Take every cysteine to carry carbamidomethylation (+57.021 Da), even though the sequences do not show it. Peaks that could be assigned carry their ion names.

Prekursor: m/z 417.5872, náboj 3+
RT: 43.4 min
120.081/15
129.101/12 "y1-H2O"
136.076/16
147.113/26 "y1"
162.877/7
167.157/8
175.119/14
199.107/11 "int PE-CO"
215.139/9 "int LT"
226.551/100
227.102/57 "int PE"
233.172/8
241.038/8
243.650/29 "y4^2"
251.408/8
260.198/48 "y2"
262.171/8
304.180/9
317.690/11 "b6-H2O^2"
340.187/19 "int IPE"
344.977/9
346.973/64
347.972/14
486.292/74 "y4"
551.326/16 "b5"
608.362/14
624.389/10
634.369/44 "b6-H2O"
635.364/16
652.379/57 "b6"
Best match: SPRPLTIPEIK, probability 0.99
Mods: none | Elemental formula: C57H99N15O16 | Cleavages seen: 5 of 10 | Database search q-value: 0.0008 | From protein: NADH flavin oxidoreductase/NADH oxidase (FOMPIDRAFT_147664, S8FIH8) | Residues the ladder does not order: S1-L5, P8-E9

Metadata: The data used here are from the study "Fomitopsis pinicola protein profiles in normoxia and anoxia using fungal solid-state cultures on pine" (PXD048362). The sample material stems from Fomitopsis pinicola. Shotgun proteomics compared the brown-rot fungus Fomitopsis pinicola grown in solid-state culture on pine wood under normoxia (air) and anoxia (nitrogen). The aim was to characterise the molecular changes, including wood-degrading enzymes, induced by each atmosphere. Digestion enzyme: trypsin. Note that the instrument was Orbitrap Exploris 480.